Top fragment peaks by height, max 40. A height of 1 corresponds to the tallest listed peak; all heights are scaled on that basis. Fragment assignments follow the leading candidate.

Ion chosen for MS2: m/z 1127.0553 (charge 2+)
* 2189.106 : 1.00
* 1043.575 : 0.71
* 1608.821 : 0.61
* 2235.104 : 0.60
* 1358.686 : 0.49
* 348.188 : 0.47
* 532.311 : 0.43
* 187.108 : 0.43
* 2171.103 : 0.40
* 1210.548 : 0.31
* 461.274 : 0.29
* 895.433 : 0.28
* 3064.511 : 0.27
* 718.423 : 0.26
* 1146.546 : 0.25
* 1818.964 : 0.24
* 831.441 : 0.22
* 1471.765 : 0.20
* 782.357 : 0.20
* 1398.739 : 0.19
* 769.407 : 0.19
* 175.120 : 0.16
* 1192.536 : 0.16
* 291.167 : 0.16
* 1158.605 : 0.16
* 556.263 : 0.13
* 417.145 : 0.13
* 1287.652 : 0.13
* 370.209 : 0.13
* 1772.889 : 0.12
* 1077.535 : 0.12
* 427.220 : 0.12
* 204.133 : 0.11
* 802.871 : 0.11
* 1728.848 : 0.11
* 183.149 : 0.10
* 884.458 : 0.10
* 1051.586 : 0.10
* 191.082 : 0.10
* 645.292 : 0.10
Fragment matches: 204.133 y2; 291.167 y3; 348.188 y4; 461.274 y5; 532.311 y6; 718.423 y8; 1043.575 y11; 1158.605 y12; 1287.652 y13; 1358.686 y14; 1471.765 y15; 1608.821 y16; 1818.964 y18; 645.292 b6; 782.357 b7; 895.433 b8; 1210.548 b11; 187.108 y2-NH3; 417.145 b4-H2O; 831.441 b8-CH4SO; 1146.546 b11-CH4SO; 1192.536 b11-H2O; 802.871 b15-H2O++; 1728.848 b17-CH4SO
Rank 1: ETGM[Oxidation]PIHIAEDPLDSVALGSGK, probability 0.99
Modifications: oxidation on M4 | Explained intensity: 63% | Taxon: Streptomyces rimosus | Measured neutral mass: 2252.096 Da

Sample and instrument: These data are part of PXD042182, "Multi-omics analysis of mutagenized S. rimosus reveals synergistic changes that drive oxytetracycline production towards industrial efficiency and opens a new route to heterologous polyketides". Sampled organism(s): Streptomyces rimosus subsp. rimosus. Sample details: material: cells. The protein sample was treated with trypsin for digestion. Instrument | Q Exactive HF. Charge deconvolution was applied to those fragments whose charge was readable.